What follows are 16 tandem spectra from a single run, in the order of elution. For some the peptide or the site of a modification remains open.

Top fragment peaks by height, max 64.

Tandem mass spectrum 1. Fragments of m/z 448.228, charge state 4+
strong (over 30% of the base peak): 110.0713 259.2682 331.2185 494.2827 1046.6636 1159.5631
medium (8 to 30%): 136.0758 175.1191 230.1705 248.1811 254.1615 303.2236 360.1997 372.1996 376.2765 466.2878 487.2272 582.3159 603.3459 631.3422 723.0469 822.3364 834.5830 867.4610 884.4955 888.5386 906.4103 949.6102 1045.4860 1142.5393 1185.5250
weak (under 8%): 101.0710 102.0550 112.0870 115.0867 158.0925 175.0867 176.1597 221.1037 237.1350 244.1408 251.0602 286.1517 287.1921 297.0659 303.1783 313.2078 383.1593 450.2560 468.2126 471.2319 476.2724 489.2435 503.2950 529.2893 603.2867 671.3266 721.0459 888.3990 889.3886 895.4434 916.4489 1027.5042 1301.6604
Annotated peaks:
ion	m/z
immonium H	110.0713
b2	494.2827
b1	331.2185
y9	1159.5631
cleaved tag	230.1705
y1	175.1191
a2	466.2878
y3	360.1997
a3	603.3459
y9-NH3	1142.5393
b3	631.3422
int(PR)	254.1615
immonium Y	136.0758
a1	303.2236
y8-NH3	1045.4860
b5	884.4955
y7	906.4103
b8	1301.6604
y4	489.2435
b2-H2O	476.2724
y5	603.2867
y2-NH3	286.1517
y1-NH3	158.0925
y4-H2O	471.2319
immonium R-NH3	112.0870
y7-H2O	888.3990
immonium Q	101.0710
int(PRW[Oxidation]TN)	671.3266
y7-NH3	889.3886
immonium E	102.0550
y2	303.1783
Possible sequences:
1. [TMT6plex]-TYHPRW[Oxidation]TNEGQR, probability 0.75

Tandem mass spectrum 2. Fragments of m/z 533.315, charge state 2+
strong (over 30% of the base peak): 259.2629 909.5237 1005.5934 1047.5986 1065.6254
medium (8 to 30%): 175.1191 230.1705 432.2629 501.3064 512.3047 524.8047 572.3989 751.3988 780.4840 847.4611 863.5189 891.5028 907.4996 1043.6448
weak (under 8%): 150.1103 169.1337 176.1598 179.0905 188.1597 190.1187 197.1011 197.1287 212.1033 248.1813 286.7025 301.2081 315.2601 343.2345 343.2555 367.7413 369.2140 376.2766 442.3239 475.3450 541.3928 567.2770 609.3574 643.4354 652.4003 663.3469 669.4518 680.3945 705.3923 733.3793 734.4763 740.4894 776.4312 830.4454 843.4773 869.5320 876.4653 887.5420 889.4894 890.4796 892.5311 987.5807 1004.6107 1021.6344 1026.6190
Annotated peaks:
ion	m/z
parent	1065.6254
cleaved tag	230.1705
y1	175.1191
parent-NH3++	524.8047
b5	740.4894
b2	442.3239
b1	343.2555
b4	669.4518
a1	315.2601
b3	541.3928
Possible sequences:
1. [TMT6plex]-IVVQAER plus a sodium ion in place of a proton (+21.982 Da), site not determined, probability 0.40

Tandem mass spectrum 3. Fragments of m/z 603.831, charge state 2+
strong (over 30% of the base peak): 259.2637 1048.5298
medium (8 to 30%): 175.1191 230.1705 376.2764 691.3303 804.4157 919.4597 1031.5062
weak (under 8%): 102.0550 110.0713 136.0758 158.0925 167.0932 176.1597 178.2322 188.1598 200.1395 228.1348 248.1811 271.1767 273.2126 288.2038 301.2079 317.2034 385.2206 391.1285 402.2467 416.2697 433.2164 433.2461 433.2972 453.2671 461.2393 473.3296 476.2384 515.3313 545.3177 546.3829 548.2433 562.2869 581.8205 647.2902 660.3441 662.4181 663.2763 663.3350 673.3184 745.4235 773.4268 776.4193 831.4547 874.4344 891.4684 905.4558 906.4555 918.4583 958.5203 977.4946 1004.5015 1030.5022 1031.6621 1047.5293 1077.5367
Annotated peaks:
ion	m/z
cleaved tag	230.1705
b4	691.3303
b6 isotope	919.4597
y1	175.1191
b5	804.4157
y7 isotope	906.4555
a4	663.3350
b3	562.2869
b6	918.4583
b2	461.2393
b1	301.2079
a1	273.2126
y4	515.3313
y3	402.2467
int(C[Carbamidomethyl]TE)	391.1285
b4-H2O	673.3184
y1-NH3	158.0925
y2-NH3	271.1767
y6	745.4235
y3-NH3	385.2206
y2	288.2038
y7	905.4558
a5	776.4193
immonium E	102.0550
a2	433.2461
Possible sequences:
1. [TMT6plex]-AC[Carbamidomethyl]TELNIR with an M+1 precursor, probability 0.99

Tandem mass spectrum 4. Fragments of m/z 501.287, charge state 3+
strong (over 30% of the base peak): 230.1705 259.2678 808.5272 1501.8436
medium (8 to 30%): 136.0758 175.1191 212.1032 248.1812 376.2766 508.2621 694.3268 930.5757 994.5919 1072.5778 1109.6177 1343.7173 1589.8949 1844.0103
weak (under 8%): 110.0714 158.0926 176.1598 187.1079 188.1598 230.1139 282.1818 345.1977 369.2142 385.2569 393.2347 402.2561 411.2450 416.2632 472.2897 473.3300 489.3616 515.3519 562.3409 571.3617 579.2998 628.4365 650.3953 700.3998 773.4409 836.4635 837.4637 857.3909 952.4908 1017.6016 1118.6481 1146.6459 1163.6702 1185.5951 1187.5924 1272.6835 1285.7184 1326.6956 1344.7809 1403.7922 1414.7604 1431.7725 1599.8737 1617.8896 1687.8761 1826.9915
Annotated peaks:
ion	m/z
parent	1501.8436
y4	808.5272
cleaved tag	230.1705
y6	994.5919
b2	508.2621
y1	175.1191
b4	694.3268
immonium Y	136.0758
y7	1109.6177
y2-NH3	515.3519
b5	857.3909
b1	393.2347
b3	579.2998
y1-NH3	158.0926
y3-NH3	628.4365
Possible sequences:
1. [TMT6plex]-YN[Deamidated]ADYIK[TMT6plex]R, probability 0.99

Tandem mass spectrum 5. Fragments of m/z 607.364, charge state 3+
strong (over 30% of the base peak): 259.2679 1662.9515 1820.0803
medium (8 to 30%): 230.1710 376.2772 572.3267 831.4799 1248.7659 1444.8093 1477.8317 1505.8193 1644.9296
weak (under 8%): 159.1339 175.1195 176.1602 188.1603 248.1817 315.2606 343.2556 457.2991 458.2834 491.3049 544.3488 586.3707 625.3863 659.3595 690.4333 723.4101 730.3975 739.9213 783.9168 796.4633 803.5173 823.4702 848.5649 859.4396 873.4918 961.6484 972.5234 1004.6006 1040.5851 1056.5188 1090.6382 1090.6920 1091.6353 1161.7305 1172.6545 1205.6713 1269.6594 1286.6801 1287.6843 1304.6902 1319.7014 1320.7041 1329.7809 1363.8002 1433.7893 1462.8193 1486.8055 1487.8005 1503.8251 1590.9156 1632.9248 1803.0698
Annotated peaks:
ion	m/z
parent	1820.0803
cleaved tag	230.1710
y1	376.2772
y7	1248.7659
b3	572.3267
y9	1477.8317
b9	1444.8093
y4	961.6484
a1	315.2606
b6	859.4396
y2	491.3049
y8	1363.8002
b1	343.2556
y3	848.5649
b4	659.3595
b7	972.5234
b5	730.3975
b8	1329.7809
y6	1161.7305
y5	1090.6920
b2	457.2991
Possible sequences:
1. [TMT6plex]-INN[Deamidated]SAELK[TMT6plex]DK[TMT6plex], probability 0.90
2. [TMT6plex]-IN[Deamidated]NSAELK[TMT6plex]DK[TMT6plex], probability 0.10
Same sequence; the site is what is uncertain.

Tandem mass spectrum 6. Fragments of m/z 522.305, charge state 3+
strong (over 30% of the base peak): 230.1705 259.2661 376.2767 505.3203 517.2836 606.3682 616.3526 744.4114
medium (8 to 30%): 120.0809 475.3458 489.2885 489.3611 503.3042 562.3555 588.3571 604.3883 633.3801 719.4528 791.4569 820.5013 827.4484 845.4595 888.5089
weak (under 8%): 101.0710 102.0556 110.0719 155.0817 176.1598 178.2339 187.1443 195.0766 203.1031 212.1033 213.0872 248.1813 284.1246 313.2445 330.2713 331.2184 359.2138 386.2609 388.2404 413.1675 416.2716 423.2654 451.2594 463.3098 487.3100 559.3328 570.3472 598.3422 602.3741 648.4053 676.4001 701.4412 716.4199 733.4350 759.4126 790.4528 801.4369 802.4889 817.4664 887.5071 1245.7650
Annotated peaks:
ion	m/z
b3	517.2836
y1	376.2767
y3	606.3682
cleaved tag	230.1705
b4	616.3526
b5	744.4114
y2	505.3203
b6-H2O	827.4484
y3-H2O	588.3571
b6	845.4595
a3	489.2885
y4	719.4528
y5	820.5013
b2	388.2404
immonium Q	101.0710
a5	716.4199
y2-H2O	487.3100
y4-H2O	701.4412
a6	817.4664
immonium E	102.0556
b1	331.2184
y5-H2O	802.4889
b4-H2O	598.3422
Possible sequences:
1. [TMT6plex]-TGEVQTLTEK[TMT6plex] with an M+1 precursor, probability 0.99

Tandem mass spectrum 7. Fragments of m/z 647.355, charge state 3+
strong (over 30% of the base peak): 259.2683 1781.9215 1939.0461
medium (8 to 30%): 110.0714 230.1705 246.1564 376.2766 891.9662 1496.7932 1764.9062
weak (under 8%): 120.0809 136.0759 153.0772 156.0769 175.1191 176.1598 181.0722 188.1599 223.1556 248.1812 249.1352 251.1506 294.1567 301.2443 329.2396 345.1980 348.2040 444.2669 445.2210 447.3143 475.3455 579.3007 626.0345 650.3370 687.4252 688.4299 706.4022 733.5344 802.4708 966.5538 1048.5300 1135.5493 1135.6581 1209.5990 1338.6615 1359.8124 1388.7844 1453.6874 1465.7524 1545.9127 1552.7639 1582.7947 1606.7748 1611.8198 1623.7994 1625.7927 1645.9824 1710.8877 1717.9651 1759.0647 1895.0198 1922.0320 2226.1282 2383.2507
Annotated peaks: no ion series assigned
Possible sequences: no peptide assigned

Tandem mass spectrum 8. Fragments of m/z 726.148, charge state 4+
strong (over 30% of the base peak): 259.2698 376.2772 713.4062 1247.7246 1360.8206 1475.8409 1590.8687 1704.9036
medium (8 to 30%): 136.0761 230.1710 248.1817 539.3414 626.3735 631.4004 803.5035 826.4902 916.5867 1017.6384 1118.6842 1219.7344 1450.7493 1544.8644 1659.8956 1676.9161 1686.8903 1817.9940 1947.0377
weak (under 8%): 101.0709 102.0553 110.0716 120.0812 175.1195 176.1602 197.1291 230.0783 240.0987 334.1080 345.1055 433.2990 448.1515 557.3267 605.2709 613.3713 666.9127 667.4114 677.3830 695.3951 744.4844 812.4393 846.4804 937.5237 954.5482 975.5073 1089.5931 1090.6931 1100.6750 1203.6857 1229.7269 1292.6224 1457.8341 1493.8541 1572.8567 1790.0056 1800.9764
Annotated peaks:
ion	m/z
b9	1475.8409
b11	1704.9036
b7	1247.7246
y4	713.4062
b10	1590.8687
y1	376.2772
b8	1360.8206
cleaved tag	230.1710
y3	626.3735
y2	539.3414
b11-H2O	1686.8903
b12	1817.9940
b6	1118.6842
a11	1676.9161
a7	1219.7344
y5	826.4902
b5	1017.6384
immonium Y	136.0761
b13	1947.0377
b3	803.5035
b4	916.5867
b7-H2O	1229.7269
b10-H2O	1572.8567
b6-H2O	1100.6750
y6	954.5482
b9-H2O	1457.8341
immonium E	102.0553
a12	1790.0056
immonium Q	101.0709
int(DN[Deamidated]N)	345.1055
b12-NH3	1800.9764
int(N[Deamidated]N)	230.0783
y4-H2O	695.3951
y6-NH3	937.5237
a6	1090.6931
Possible sequences:
1. [TMT6plex]-SK[TMT6plex]ELTTEIDN[Deamidated]NIEQISSYK[TMT6plex] with an M+1 precursor, probability 0.90

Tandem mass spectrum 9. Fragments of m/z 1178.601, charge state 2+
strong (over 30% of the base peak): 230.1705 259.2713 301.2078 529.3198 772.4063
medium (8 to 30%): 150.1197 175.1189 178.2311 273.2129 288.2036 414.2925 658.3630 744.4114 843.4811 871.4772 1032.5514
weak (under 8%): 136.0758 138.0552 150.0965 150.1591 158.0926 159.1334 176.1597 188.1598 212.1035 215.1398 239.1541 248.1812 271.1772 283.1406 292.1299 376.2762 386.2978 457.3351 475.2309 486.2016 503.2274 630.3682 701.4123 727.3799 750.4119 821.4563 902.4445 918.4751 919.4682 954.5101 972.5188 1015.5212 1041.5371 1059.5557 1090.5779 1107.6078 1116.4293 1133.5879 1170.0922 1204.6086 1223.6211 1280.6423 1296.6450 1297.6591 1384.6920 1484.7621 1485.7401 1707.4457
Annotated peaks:
ion	m/z
b3	529.3198
cleaved tag	230.1705
b1	301.2078
b5	772.4063
y9	1032.5514
b4	658.3630
a1	273.2129
y2	288.2036
y1	175.1189
b2	414.2925
a5	744.4114
b6	871.4772
a6	843.4811
y10	1133.5879
b7	972.5188
a2	386.2978
immonium Y	136.0758
b8-H2O	1041.5371
y6	750.4119
y2-NH3	271.1772
int(PN)	212.1035
int(PNA)	283.1406
b9-H2O	1204.6086
a4	630.3682
y1-NH3	158.0926
y13	1484.7621
y11 isotope	1297.6591
int(PNAGY)	503.2274
y11	1296.6450
int(AGY)	292.1299
y7	821.4563
b8	1059.5557
y9-NH3	1015.5212
y8-NH3	918.4751
b7-H2O	954.5101
Possible sequences:
1. [TMT6plex]-AIDENVTSYTPNAGYLELR with an M+1 precursor, probability 0.70

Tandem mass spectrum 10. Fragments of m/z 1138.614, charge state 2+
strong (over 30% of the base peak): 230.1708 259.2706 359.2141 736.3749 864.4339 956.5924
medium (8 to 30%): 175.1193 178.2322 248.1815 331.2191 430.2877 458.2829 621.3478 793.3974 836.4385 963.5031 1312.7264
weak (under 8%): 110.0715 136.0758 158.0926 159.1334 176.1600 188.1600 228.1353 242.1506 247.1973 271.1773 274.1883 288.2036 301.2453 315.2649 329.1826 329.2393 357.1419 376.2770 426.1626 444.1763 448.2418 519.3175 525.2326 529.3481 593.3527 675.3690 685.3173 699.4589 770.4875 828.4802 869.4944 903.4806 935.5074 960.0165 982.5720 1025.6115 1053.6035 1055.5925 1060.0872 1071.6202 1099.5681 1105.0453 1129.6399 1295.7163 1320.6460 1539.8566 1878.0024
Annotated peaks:
ion	m/z
y9	956.5924
b6	864.4339
b1	359.2141
cleaved tag	230.1708
b4	736.3749
b5	793.3974
b7	963.5031
a6	836.4385
b2	458.2829
y13	1312.7264
y1	175.1193
a1	331.2191
b3	621.3478
a2	430.2877
y10	1071.6202
a7	935.5074
y16	1539.8566
int(SVAA)	329.1826
a3	593.3527
int(PSGN[Deamidated])	357.1419
y6	699.4589
y2-NH3	271.1773
y7	770.4875
y4	529.3481
y10-H2O	1053.6035
y1-NH3	158.0926
int(QL)	242.1506
immonium Y	136.0758
int(VQ)	228.1353
int(PSGN[Deamidated]S)	444.1763
y2	288.2036
Possible sequences:
1. [TMT6plex]-EVYDGAVPSGN[Deamidated]SVAAVQLLR with an M+1 precursor, probability 0.90

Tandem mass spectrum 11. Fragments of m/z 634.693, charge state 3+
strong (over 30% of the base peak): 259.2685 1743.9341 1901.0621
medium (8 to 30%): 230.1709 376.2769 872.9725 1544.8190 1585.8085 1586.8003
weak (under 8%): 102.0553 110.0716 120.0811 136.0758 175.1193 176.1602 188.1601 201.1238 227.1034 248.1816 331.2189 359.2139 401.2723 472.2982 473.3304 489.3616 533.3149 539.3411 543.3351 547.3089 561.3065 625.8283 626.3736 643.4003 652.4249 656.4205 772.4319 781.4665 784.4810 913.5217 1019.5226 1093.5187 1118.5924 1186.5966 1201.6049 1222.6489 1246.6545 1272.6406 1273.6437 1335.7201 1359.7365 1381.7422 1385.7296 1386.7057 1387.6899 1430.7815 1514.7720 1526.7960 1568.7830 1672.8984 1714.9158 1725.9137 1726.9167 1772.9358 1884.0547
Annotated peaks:
ion	m/z
cleaved tag	230.1709
y1	376.2769
b1	359.2139
immonium Y	136.0758
y11++	772.4319
y8	1246.6545
b3	543.3351
y10	1430.7815
y3	652.4249
y2	539.3411
b2	472.2982
a1	331.2189
b11	1526.7960
immonium E	102.0553
b4	656.4205
y6	1019.5226
y9	1359.7365
y7	1118.5924
y4	781.4665
b5	784.4810
Possible sequences:
1. [TMT6plex]-ELAIQVSEELYK[TMT6plex] plus a sodium ion in place of a proton (+21.982 Da), site not determined, probability 0.40

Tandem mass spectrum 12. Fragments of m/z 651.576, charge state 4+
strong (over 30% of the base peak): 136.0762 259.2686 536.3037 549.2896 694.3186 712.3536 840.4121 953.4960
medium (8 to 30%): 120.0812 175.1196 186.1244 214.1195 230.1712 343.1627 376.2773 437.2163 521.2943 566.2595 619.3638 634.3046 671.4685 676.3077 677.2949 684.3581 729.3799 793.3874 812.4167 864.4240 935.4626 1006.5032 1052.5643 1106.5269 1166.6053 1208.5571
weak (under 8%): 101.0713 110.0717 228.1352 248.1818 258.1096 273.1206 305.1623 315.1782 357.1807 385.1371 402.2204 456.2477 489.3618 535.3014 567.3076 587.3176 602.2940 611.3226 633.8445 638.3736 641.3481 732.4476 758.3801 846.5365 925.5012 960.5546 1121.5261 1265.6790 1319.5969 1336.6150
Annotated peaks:
ion	m/z
b5	840.4121
b3	549.2896
b6	953.4960
b4	712.3536
y5	694.3186
immonium Y	136.0762
y1	175.1196
y7	864.4240
y6	793.3874
b7	1052.5643
cleaved tag	230.1712
y4	566.2595
int(VN)	214.1195
y8	935.4626
y11	1208.5571
a3	521.2943
y5-NH3	677.2949
a5	812.4167
y3	437.2163
y9	1006.5032
b8	1166.6053
immonium F	120.0812
y5-H2O	676.3077
int(VN-CO)	186.1244
a4	684.3581
b2	402.2204
immonium Q	101.0713
y10	1121.5261
a6	925.5012
int(VQ)	228.1352
int(QE)	258.1096
y12	1336.6150
b9	1265.6790
int(VQE)	357.1807
y12-NH3	1319.5969
y2-NH3	273.1206
Possible sequences:
1. [TMT6plex]-DGFYQIVNVQSDAAAVQEFDR with an M+2 precursor, probability 0.99

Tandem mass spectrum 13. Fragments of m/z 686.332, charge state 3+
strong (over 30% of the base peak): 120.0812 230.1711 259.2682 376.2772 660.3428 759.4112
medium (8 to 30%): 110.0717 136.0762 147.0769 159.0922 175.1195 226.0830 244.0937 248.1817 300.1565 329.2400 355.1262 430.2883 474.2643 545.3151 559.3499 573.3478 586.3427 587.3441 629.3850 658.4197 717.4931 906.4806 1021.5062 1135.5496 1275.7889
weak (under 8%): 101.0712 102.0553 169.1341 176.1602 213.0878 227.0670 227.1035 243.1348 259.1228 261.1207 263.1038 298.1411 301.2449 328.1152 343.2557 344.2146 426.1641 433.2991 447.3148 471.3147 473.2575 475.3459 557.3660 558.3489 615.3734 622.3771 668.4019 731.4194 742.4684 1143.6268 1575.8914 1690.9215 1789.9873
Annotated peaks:
ion	m/z
b4	660.3428
cleaved tag	230.1711
b5	759.4112
immonium F	120.0812
b8	1135.5496
b7	1021.5062
b3	545.3151
immonium W	159.0922
immonium Y	136.0762
b6	906.4806
b1	329.2400
y1	147.0769
b2	430.2883
y2-NH3	244.0937
a5	731.4194
y2	261.1207
immonium Q	101.0712
a1	301.2449
Possible sequences:
1. [TMT6plex]-VTN[Deamidated]DVFN[Deamidated]NIQYWANQ, probability 0.98

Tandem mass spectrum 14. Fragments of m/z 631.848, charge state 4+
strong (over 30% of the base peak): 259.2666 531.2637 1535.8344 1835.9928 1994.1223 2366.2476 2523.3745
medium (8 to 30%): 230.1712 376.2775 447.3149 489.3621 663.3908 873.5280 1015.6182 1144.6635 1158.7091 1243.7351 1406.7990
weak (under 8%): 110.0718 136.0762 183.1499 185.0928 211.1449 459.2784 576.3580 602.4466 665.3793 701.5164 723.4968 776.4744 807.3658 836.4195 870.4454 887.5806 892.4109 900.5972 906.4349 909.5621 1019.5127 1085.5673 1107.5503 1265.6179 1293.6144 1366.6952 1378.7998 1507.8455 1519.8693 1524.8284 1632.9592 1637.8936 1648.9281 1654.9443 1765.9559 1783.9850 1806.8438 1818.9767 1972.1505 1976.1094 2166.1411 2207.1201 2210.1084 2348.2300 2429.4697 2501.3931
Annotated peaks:
ion	m/z
y15	1994.1223
b3	531.2637
y1	376.2775
cleaved tag	230.1712
y2	489.3621
y8	1158.7091
y12	1654.9443
y15+++	665.3793
y15-H2O	1976.1094
b14-NH3	1806.8438
y3	602.4466
y13	1783.9850
y11-NH3	1524.8284
b6	870.4454
y4	701.5164
y6	887.5806
Possible sequences:
1. [TMT6plex]-EGDPLEIFVDRDGEVILK[TMT6plex], carrying a sodium ion in place of a proton (+21.982 Da) at an undetermined site, probability 0.90

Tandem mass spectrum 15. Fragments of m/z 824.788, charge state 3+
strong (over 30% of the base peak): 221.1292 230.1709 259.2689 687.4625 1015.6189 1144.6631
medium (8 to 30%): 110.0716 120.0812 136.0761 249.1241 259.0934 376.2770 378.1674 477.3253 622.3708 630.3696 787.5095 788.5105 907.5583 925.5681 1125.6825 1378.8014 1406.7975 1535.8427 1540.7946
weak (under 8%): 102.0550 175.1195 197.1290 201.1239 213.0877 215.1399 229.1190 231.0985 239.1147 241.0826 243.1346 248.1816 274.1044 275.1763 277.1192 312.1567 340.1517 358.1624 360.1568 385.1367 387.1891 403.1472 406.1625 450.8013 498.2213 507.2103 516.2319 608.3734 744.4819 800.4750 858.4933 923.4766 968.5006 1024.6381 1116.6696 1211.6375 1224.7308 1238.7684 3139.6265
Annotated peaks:
ion	m/z
y4	687.4625
a2	221.1292
cleaved tag	230.1709
y1	376.2770
y5	788.5105
b2	249.1241
y6	925.5681
y6-H2O	907.5583
immonium F	120.0812
immonium H	110.0716
y2	477.3253
b3	378.1674
y8	1125.6825
b4	507.2103
int(SAD)	274.1044
int(FEE)	406.1625
immonium E	102.0550
int(SADI)	387.1891
y7	1024.6381
int(EEV)	358.1624
y9	1238.7684
int(EEV-H2O)	340.1517
int(ESAD)	403.1472
b3-H2O	360.1568
Possible sequences:
1. TFEEVLESADIITVHTPLTK[TMT6plex], probability 0.99

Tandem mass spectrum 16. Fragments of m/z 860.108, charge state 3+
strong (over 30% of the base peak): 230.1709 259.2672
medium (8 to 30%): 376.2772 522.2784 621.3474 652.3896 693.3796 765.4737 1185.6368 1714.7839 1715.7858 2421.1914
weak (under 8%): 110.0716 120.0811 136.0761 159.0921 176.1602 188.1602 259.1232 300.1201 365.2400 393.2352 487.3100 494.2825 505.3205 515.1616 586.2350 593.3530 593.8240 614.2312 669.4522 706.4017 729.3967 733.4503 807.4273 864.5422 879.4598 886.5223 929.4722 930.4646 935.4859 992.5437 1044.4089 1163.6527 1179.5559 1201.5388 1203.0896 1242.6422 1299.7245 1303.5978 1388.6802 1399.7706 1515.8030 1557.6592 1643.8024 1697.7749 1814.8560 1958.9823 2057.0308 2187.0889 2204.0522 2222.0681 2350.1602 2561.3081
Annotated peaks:
ion	m/z
cleaved tag	230.1709
b2	522.2784
y1	376.2772
b12 isotope	1715.7858
b3	621.3474
b12	1714.7839
y3	652.3896
y4	765.4737
y8	1185.6368
b7	1179.5559
b1	393.2352
y2	505.3205
y5	864.5422
y10	1399.7706
b4	807.4273
immonium W	159.0921
y15	2057.0308
b5	935.4859
immonium F	120.0811
a1	365.2400
a2	494.2825
immonium Y	136.0761
a3	593.3530
y2-H2O	487.3100
Possible sequences:
1. [TMT6plex]-YEVWQEDTLPSDVLFEK[TMT6plex] plus a sodium ion in place of a proton (+21.982 Da), site not determined, probability 0.90

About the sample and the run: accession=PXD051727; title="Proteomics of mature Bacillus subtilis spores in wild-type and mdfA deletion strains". Source species: Bacillus subtilis PY79. Proteolytic enzyme: trypsin. The spectra were recorded on Orbitrap Fusion.